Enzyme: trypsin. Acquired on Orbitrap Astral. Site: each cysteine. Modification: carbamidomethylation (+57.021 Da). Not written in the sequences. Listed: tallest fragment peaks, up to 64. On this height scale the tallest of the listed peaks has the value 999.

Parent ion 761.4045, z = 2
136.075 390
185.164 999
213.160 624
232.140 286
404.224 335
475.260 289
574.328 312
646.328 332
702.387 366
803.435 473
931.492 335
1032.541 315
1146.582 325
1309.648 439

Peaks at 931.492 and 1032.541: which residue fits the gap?
Here the gap is 101.049, a match for threonine (T) with its residue mass of 101.048.

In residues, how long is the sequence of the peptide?
14 amino acid residues.

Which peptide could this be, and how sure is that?
IVYNTQTQVATAGR [near certain]

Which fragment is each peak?
| m/z | ion |
|---|---|
| 232.140 | y(2) |
| 404.224 | y(4) |
| 475.260 | y(5) |
| 574.328 | y(6) |
| 702.387 | y(7) |
| 803.435 | y(8) |
| 931.492 | y(9) |
| 1032.541 | y(10) |
| 1146.582 | y(11) |
| 1309.648 | y(12) |
| 213.160 | b(2) |
| 185.164 | a(2) |
| 136.075 | imm. Y |

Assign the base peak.
mz=185.164; ion=a(2); description=the first 2 residues (IV), charge 1+, minus CO

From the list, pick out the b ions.
b2.